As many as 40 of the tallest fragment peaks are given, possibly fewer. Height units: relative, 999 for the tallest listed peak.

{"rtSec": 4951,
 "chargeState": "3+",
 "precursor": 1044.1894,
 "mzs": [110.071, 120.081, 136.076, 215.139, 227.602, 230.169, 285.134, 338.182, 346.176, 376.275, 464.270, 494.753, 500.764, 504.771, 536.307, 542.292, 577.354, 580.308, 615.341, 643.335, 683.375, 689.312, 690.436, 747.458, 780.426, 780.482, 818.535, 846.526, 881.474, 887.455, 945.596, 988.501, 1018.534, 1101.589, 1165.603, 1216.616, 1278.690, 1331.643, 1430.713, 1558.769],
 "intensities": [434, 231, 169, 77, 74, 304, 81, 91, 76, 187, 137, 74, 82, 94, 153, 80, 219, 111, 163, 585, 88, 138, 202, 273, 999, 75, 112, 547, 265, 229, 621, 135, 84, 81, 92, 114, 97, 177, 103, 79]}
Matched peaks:
376.275  y1 +K(+229.16)
536.307  y2 +C(+57.02)
683.375  y3 +F
780.426  y4 +P
881.474  y5 +T
1018.534  y6 +H
1165.603  y7 +F
1278.690  y8 +I
643.335  b4
887.455  b6 +PF
988.501  b7 +T
1101.589  b8 +L
1216.616  b9 +D
1331.643  b10 +D
1430.713  b11 +V
1558.769  b12 +Q
500.764  y6-H2O++
615.341  a4
215.139  internal TL
285.134  internal FH
346.176  internal PFT
689.312  internal PFTLDD
110.071  imm. H
120.081  imm. F
136.076  imm. Y
230.169  cleaved tag
Possible sequences:
#1 (+229.16)-GNNQPFTLDDVQYMIFHTPFC(+57.02)K(+229.16) 99%
Monoisotopic mass: 3129.5458 Da; Precursor mass error: +0.2 ppm; Matched intensity: 66%; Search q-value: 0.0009; From protein: Hydroxymethylglutaryl-CoA synthase, mitochondrial (Hmgcs2, P54869); Location: 285-306; Taxon: Mus musculus; Termini: one end was not made by the enzyme

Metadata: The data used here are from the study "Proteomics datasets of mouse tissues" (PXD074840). Sample origin: Mus musculus. The sample: strain: C57BL/6N; sex: male and female mixed in TMT set. Digestion enzyme: trypsin. Acquisition: HCD on Orbitrap Exploris 240.